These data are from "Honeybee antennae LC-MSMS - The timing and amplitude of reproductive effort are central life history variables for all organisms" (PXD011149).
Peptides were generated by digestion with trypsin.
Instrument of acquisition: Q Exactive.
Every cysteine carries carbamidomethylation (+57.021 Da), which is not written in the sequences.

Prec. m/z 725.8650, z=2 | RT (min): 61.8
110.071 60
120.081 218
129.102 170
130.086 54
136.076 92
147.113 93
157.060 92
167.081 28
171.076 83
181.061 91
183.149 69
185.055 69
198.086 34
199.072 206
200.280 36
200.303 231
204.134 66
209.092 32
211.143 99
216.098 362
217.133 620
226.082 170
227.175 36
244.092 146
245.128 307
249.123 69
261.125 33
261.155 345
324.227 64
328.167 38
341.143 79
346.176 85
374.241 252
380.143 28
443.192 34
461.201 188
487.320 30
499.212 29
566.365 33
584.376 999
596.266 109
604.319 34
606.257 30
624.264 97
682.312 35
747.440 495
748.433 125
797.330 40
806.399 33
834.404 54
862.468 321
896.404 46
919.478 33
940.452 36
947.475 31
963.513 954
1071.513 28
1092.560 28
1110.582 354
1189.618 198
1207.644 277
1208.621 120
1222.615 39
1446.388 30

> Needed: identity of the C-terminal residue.
Lysine [K].

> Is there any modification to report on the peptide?
No, there is none to report.

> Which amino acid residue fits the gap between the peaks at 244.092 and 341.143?
Spacing 97.051 -> proline (P), residue mass 97.053.

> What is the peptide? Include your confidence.
1. NEPFTDYPLLGGK (0.99)

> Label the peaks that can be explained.
F immonium at 120.081; y1-18 at 129.102; y1-17 at 130.086; Y immonium at 136.076; y1 at 147.113; internal PL-28 at 183.149; y2 at 204.134; internal PL at 211.143; a2 at 216.098; internal PF-28 at 217.133; b2-18 at 226.082; internal LL at 227.175; b2 at 244.092; internal PF at 245.128; internal FT at 249.123; internal YP at 261.125; y3 at 261.155; internal PLL at 324.227; internal PFT-18 at 328.167; b3 at 341.143; internal PFT at 346.176; y4 at 374.241; internal TDY at 380.143; internal PFTD at 461.201; y5 at 487.320; y6 at 584.376; y11^2 at 604.319; internal PFTDY at 624.264; y7 at 747.440; y8 at 862.468; y9 at 963.513; y10-18 at 1092.560; y10 at 1110.582; y11-18 at 1189.618; y11 at 1207.644

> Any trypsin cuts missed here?
The peptide contains none.

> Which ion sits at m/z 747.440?
The ion y7 accounts for m/z 747.440: the last 7 residues (YPLLGGK), charge 1+.

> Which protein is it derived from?
Phosphatidylinositol transfer protein alpha isoform (552183, A0A7M7RA53), residues 44 to 56.

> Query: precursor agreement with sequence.
Taking 725.8643 as the calculated m/z, the error equals +1.0 ppm.